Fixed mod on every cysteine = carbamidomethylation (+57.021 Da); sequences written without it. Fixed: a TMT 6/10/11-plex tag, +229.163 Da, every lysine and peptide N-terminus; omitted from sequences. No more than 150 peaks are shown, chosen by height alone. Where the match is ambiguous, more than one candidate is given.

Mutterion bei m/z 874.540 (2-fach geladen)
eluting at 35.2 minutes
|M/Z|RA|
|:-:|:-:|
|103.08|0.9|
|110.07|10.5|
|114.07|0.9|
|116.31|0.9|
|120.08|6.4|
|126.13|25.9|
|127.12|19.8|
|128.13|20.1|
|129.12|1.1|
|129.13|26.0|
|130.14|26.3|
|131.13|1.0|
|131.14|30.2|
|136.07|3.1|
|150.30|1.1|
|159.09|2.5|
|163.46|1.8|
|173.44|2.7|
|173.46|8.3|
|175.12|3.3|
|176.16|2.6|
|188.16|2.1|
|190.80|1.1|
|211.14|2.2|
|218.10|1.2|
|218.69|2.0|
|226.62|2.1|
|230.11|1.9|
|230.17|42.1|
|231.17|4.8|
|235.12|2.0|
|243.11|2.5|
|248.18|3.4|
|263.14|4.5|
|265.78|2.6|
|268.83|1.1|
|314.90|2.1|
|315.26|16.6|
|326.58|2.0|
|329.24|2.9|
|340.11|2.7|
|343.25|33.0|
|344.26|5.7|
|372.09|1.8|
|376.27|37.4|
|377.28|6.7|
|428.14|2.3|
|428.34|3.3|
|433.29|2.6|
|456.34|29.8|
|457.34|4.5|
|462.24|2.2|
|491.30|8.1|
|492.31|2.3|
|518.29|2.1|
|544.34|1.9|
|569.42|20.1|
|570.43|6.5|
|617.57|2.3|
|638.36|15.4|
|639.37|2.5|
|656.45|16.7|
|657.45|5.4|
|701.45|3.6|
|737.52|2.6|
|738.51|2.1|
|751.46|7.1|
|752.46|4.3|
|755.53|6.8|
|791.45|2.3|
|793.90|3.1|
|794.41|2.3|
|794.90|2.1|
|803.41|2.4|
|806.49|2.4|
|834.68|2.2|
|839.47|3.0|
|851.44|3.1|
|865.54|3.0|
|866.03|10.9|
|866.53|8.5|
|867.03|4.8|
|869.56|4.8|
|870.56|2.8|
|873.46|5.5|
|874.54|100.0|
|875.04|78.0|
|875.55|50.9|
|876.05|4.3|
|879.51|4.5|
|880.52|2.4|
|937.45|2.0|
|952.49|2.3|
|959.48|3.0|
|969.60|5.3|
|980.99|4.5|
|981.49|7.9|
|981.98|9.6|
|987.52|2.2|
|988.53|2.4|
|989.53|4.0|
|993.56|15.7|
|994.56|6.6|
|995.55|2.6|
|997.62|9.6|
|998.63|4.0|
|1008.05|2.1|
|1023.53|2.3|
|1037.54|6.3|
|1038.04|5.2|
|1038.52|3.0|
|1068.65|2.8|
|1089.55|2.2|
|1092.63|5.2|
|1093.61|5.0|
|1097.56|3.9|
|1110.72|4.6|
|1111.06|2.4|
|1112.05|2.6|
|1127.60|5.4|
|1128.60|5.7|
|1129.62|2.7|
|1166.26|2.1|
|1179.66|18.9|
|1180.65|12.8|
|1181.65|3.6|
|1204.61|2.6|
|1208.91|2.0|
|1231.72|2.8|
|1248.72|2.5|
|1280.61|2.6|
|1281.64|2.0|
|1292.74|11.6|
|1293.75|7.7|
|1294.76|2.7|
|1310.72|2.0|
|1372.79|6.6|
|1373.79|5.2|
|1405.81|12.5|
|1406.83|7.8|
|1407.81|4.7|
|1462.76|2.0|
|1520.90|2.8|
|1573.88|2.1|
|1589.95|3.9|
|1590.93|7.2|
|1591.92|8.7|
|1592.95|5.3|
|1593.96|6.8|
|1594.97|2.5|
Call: IIISVNQLFDK
Conf.: confident, 99%
Other contenders: -
Mods: only the fixed ones
Formula: C76[13C]8H140N16[15N]2O21
Calculated mass: 1747.0650 Da
Share of listed intensity explained: 74%
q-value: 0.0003
Neutral mass: 1747.065 Da
Labelled peaks:
precursor^2	874.54
precursor^2 13C	875.04
precursor^2 13C2	875.55
tag ion	230.17
y1	376.27
b1	343.25
tag reporter	131.14
b2	456.34
tag reporter	130.14
tag reporter	129.13
tag reporter	126.13
tag reporter	128.13
b3	569.42
tag reporter	127.12
y8	1179.66
b4	656.45
a1	315.26
y6	993.56
y3	638.36
y8 13C	1180.65
y10	1405.81
y9	1292.74
precursor-NH3^2	866.03
b7	997.62
precursor-NH3^2 13C	866.53
y2	491.30
y9 13C	1293.75
y4	751.46
b5	755.53
y1 13C	377.28
y6 13C	994.56
b10	1372.79
b3 13C	570.43
F immonium	120.08
b1 13C	344.26
b4 13C	657.45
b10 13C	1373.79
y7	1092.63
precursor-NH3^2 13C2	867.03
b6	869.56
tag ion 13C	231.17
b8	1110.72
b2 13C	457.34
y5	879.51
precursor^2 13C3	876.05
y4 13C	752.46
b7 13C	998.63
y8 13C2	1181.65
a2	428.34
precursor-H2O^2	865.54
b6 13C	870.56
y9 13C2	1294.76
b5-H2O	737.52
y3 13C	639.37
int. NQ	243.11
y5 13C	880.52
y2 13C	492.31

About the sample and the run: Source species: Arabidopsis thaliana. Experimental condition: material: seedling. Proteolysis was carried out with trypsin. Fragmentation by HCD; spectra measured on Q Exactive.